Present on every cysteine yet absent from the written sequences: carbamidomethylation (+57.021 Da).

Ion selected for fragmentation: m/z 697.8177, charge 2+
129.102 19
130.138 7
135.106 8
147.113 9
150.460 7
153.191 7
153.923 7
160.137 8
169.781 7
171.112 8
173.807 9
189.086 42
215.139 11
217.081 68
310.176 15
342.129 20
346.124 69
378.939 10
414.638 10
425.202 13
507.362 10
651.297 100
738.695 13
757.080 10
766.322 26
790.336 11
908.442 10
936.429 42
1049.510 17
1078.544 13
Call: SEELGLDPEDYK (99%)
Mods: none | Molecular formula: C60H91N13O25 | Monoisotopic mass: 1393.6249 Da | Explained intensity: 74% | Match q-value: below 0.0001 | Protein match: Peptidoglycan-binding domain 1 protein (Fjoh_1767, A5FJ17) | Residues: 85-96 | Species: Flavobacterium johnsoniae | Residues the ladder does not order: S1-E2, G5-L6, P8-E9
Peak labels:
129.102 19 y1-H2O+
130.138 7 none
135.106 8 none
147.113 9 y1+
150.460 7 none
153.191 7 none
153.923 7 none
160.137 8 none
169.781 7 none
171.112 8 int LG
173.807 9 none
189.086 42 a2+
215.139 11 none
217.081 68 b2+
310.176 15 y2+
342.129 20 int DPE
346.124 69 b3+
378.939 10 none
414.638 10 none
425.202 13 y3+
507.362 10 none
651.297 100 y5+
738.695 13 none
757.080 10 none
766.322 26 y6+
790.336 11 none
908.442 10 none
936.429 42 y8+
1049.510 17 y9+
1078.544 13 none

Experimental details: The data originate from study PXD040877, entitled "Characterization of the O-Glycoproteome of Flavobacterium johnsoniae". The biological material was derived from Flavobacterium johnsoniae UW101. Sample conditions: strain: UW101; extract: SDS-PAGE gel bands, trypsin digest. Proteins were digested with trypsin. The mass spectrometer used for acquisition was Orbitrap Fusion Lumos.